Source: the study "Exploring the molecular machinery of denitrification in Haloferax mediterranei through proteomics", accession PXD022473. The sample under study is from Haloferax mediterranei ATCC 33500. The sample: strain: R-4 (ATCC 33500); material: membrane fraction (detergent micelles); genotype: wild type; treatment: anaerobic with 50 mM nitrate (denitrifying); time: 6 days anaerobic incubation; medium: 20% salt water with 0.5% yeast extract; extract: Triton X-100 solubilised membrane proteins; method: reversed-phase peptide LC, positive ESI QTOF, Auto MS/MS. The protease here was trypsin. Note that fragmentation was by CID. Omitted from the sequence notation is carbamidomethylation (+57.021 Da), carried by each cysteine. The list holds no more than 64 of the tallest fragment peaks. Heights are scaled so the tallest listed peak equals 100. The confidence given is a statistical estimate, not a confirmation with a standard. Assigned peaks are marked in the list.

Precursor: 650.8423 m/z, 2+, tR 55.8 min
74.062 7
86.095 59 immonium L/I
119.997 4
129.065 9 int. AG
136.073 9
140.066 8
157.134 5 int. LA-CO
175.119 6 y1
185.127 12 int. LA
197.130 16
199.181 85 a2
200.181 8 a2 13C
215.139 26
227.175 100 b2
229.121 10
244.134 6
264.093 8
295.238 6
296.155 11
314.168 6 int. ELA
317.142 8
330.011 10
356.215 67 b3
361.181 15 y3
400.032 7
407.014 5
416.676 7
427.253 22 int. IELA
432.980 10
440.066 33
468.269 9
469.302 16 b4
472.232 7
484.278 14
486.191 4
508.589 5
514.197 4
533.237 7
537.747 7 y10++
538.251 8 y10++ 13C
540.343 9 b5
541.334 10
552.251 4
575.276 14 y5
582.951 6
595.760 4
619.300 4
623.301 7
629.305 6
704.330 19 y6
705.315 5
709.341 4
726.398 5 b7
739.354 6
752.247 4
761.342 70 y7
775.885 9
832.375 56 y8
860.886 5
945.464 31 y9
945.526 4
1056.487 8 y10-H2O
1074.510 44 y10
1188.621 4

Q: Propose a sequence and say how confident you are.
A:
1. LIELAGEVDADR: confident

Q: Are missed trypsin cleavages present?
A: Missed cleavages: none.

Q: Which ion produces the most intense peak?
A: Assignment for m/z 227.175: b2, i.e. the first 2 residues (LI), charge 1+.

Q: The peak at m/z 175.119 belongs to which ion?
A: You are looking at y1 at m/z 175.119, which corresponds to the last residue (R), charge 1+.

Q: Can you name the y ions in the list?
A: y1, y3, y5, y6, y7, y8, y9 and y10.